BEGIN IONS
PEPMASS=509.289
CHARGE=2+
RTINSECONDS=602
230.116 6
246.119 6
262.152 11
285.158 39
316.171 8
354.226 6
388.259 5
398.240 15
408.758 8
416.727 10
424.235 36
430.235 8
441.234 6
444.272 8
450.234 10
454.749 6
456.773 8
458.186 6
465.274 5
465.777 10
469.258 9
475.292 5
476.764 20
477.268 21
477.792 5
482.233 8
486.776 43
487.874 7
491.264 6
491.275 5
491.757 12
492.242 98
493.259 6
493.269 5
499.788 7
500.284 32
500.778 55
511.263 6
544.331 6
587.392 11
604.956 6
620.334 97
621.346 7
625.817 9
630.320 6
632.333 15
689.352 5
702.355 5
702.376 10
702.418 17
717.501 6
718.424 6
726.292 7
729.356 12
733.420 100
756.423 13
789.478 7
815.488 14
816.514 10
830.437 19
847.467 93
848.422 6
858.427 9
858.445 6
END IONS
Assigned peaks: 262.15 [y2] | 492.24 [y4] | 620.33 [y5] | 733.42 [y6] | 847.47 [y7] | 424.24 [y7++] | 285.16 [b2] | 398.24 [b3] | 756.42 [b6] | 830.44 [y7-NH3] | 500.28 [parent-H2O++] | 500.78 [parent-NH3++]
Best match: [+57.0215]-LNLKTESR (confidence 80%)

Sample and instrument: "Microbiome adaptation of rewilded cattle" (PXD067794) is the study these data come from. Sample origin: Bos taurus. The proteins underwent trypsin digestion. Instrument | timsTOF Pro.